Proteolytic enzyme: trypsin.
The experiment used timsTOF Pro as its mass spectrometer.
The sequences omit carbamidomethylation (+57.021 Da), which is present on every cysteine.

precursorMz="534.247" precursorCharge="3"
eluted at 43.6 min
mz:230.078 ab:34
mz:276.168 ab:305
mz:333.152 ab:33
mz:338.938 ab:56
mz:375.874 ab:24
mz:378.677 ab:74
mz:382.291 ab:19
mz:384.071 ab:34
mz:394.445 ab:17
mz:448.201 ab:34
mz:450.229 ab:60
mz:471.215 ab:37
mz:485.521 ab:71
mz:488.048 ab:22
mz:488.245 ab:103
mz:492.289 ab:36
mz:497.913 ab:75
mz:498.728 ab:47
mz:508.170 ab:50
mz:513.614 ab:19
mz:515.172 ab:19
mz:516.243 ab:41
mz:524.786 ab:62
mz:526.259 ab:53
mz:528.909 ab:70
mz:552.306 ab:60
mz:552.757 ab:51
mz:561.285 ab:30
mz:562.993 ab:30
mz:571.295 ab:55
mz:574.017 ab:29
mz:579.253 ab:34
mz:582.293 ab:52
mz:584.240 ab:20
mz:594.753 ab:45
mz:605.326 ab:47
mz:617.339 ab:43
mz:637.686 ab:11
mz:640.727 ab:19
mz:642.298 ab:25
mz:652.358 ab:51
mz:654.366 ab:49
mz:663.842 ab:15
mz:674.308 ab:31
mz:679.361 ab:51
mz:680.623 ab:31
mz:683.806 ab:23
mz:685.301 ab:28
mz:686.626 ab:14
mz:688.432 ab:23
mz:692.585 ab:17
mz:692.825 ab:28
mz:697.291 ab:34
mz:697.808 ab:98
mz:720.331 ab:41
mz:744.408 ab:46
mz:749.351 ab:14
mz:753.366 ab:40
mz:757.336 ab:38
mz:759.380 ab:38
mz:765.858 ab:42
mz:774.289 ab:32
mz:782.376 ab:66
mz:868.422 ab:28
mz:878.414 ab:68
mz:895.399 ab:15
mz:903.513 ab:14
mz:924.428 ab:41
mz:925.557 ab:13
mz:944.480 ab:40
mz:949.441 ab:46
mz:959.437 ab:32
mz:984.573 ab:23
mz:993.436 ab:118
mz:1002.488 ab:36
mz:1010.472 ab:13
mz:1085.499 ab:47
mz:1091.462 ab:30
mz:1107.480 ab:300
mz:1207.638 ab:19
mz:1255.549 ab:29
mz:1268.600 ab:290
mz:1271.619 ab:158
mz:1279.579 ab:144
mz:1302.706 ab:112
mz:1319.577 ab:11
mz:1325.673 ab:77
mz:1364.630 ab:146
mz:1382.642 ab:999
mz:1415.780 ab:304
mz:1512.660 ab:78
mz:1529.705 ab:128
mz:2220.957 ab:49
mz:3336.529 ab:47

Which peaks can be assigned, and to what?
y(2)+ at 276.168; b(3)+ at 333.152; y(4)-NH3+ at 471.215; y(4)+ at 488.245; y(6)+ at 782.376; y(10)+ at 1268.600; y(11)-H2O+ at 1364.630; y(11)+ at 1382.642; y(12)-NH3+ at 1512.660; y(12)+ at 1529.705

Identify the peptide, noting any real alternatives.
AFNDSQRFFPDTR (90%)

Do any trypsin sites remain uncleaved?
After R7; 1 in total.

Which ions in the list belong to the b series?
b3.

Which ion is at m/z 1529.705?
m/z 1529.705 is assigned as y(12)+, that is, the last 12 residues (FNDSQRFFPDTR), charge 1+.

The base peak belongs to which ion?
At m/z 1382.642: y(11)+, corresponding to the last 11 residues (NDSQRFFPDTR), charge 1+.